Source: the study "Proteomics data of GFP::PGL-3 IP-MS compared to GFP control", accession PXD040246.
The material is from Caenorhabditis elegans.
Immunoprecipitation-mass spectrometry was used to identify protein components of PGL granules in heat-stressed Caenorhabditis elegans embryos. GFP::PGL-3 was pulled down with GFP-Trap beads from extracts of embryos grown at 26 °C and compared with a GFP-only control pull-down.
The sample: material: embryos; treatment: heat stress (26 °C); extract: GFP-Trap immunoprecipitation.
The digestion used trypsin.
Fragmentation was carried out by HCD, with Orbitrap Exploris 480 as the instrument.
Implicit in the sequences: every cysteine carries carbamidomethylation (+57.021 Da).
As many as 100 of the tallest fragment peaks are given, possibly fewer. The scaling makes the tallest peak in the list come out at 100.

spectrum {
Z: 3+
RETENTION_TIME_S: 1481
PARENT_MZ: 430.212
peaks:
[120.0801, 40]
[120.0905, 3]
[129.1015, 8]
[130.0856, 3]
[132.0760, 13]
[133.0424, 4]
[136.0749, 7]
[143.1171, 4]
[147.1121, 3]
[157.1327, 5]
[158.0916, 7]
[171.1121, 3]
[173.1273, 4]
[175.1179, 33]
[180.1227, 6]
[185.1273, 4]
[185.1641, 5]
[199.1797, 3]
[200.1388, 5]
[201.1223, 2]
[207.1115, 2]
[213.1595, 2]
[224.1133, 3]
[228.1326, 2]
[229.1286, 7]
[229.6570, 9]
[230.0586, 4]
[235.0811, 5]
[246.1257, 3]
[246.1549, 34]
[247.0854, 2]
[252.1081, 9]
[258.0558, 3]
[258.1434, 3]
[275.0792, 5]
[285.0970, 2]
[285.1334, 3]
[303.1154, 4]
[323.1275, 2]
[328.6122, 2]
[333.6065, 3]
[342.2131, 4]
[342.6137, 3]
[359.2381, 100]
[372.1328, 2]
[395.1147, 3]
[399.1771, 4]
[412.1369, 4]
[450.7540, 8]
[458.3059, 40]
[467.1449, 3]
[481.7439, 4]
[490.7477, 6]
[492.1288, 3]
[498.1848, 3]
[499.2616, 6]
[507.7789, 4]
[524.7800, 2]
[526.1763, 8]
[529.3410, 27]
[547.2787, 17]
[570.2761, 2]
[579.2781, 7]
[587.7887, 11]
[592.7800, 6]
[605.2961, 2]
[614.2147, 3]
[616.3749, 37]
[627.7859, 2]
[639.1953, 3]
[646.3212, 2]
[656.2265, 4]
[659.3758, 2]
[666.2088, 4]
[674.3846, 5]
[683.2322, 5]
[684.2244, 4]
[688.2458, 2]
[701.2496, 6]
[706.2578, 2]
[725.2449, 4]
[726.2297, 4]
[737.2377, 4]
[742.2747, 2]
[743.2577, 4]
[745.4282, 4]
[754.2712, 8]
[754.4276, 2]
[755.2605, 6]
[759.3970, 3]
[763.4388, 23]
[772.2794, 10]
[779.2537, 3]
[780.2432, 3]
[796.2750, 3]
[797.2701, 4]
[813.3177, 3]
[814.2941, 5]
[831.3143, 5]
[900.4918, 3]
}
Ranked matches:
1. NCNHFSAVLAR: 99%
Modified residues: only the fixed ones | Theoretical neutral mass: 1287.6142 Da | Intensity explained: 69% | Bond coverage: 10 of 10 | Taxon: Caenorhabditis elegans | Observed mass: 1287.614 Da | Residues whose order the peaks leave open: none
Ion assignments: 175.1179 = y(1) +R, 246.1549 = y(2) +A, 359.2381 = y(3) +L, 180.1227 = y(3)^2, 458.3059 = y(4) +V, 229.6570 = y(4)^2, 529.3410 = y(5) +A, 616.3749 = y(6) +S, 763.4388 = y(7) +F, 900.4918 = y(8) +H, 450.7540 = y(8)^2, 507.7789 = y(9)^2 +N, 587.7887 = y(10)^2 +C, 275.0792 = b(2) +NC, 526.1763 = b(4) +NH, 831.3143 = b(7) +FSA, 158.0916 = y(1)-NH3, 229.1286 = y(2)-NH3, 342.2131 = y(3)-NH3, 745.4282 = y(7)-H2O, 499.2616 = y(9)-NH3^2, 579.2781 = y(10)-NH3^2, 258.0558 = b(2)-NH3, 656.2265 = b(5)-NH3, 328.6122 = b(5)-NH3^2, 742.2747 = b(6)-H2O, 743.2577 = b(6)-NH3, 372.1328 = b(6)-NH3^2, 814.2941 = b(7)-NH3, 247.0854 = a(2), 498.1848 = a(4), 143.1171 = AV-CO internal, 157.1327 = LA-CO internal, 171.1121 = AV internal, 185.1273 = LA internal, 185.1641 = VL-CO internal, 213.1595 = VL internal, 224.1133 = NH-CO internal, 252.1081 = NH internal, 258.1434 = SAV internal, 285.1334 = HF internal, 399.1771 = NHF internal, 412.1369 = CNH internal, 120.0801 = imm(F), 133.0424 = imm(C(cam))